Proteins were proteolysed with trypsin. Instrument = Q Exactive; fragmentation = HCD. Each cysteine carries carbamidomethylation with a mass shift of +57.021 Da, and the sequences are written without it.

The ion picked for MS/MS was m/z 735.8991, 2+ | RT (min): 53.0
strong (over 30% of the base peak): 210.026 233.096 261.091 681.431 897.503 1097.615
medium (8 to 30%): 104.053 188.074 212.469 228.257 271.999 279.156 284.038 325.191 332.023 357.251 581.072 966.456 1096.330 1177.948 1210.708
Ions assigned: 357.251: y3 +PIK; 681.431: y6 +PLN; 897.503: y8 +SE; 1097.615: y10 +SL; 1210.708: y11 +I; 261.091: b2 +ME; 233.096: a2; 325.191: internal PLN; 104.053: imm M
Proposed peptide: MEISLSEPLNPIK - fairly confident
Mods: none
Formula: C65H111N15O21S
Mass error: +2.5 ppm
Share of listed intensity explained: 65%
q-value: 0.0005
Precursor neutral mass: 1469.784 Da
Order taken from the database: M1-E2, S4-L5, S6-E7, P8-N10, P11-K13